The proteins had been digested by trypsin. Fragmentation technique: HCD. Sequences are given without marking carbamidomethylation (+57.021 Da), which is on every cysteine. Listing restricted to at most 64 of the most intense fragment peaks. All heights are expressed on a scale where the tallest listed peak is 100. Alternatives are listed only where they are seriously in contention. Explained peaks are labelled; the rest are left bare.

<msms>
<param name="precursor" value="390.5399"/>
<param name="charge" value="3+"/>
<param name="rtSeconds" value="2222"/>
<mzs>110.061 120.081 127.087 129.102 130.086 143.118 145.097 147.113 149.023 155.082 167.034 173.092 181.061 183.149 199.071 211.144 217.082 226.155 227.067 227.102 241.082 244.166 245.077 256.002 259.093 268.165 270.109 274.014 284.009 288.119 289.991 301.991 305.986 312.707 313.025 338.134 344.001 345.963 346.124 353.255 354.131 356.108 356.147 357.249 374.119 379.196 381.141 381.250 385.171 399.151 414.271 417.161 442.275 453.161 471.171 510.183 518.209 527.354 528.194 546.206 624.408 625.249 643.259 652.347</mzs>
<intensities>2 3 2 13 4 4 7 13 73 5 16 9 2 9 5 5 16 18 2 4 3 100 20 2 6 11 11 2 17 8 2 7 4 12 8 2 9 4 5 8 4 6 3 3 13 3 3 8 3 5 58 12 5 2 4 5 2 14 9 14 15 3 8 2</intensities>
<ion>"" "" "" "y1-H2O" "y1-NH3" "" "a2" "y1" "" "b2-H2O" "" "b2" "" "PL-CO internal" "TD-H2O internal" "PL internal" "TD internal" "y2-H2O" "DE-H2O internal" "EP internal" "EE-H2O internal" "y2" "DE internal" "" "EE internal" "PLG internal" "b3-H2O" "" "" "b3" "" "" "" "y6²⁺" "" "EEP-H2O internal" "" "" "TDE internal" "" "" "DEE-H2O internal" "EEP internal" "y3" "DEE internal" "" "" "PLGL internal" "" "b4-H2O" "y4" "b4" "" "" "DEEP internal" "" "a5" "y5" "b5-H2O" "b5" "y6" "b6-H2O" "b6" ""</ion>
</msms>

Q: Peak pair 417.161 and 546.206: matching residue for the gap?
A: The distance between the peaks is 129.045, which fits the residue mass of glutamate (E), 129.043.

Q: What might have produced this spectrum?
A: ATDEEPLGLPK [99%]